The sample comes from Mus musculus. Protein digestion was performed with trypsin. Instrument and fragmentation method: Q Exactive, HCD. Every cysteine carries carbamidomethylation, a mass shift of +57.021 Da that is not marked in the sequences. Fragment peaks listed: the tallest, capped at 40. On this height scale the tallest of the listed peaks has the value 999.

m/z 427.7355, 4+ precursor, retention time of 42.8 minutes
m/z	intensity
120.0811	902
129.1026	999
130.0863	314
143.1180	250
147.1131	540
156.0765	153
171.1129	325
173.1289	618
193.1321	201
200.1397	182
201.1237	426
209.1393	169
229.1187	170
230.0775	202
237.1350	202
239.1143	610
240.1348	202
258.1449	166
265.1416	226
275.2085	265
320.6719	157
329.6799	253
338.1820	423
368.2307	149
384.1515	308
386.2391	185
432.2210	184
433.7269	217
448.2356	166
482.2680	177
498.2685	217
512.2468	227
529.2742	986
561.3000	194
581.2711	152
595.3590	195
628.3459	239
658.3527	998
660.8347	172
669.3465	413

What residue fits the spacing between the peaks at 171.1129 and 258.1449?
The residue matching the gap of 87.0320 is serine (S), residue mass 87.0320.

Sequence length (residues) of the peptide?
Length: 17 residues.

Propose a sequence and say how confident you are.
IGSLDNITHVPGGGN(+0.98)KK - 95%

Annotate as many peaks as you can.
{"129.1026": "y1-H2O+", "130.0863": "y1-NH3+", "143.1180": "a2+", "147.1131": "y1+", "171.1129": "b2+", "230.0775": "int GGN(+0.98)", "240.1348": "b3-H2O+", "258.1449": "b3+", "275.2085": "y2+", "329.6799": "y7++", "338.1820": "int THV", "384.1515": "int PGGGN(+0.98)", "498.2685": "y10++", "512.2468": "int PGGGN(+0.98)K", "561.3000": "y6+", "658.3527": "y7+", "660.8347": "y13-NH3++", "669.3465": "y13++"}

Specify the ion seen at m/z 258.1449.
m/z 258.1449 is labelled b3+, which refers to the first 3 residues (IGS), charge 1+.

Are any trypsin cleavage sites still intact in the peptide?
1 missed: after K16.

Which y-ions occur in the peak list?
y1, y2, y6, y7, y10 and y13.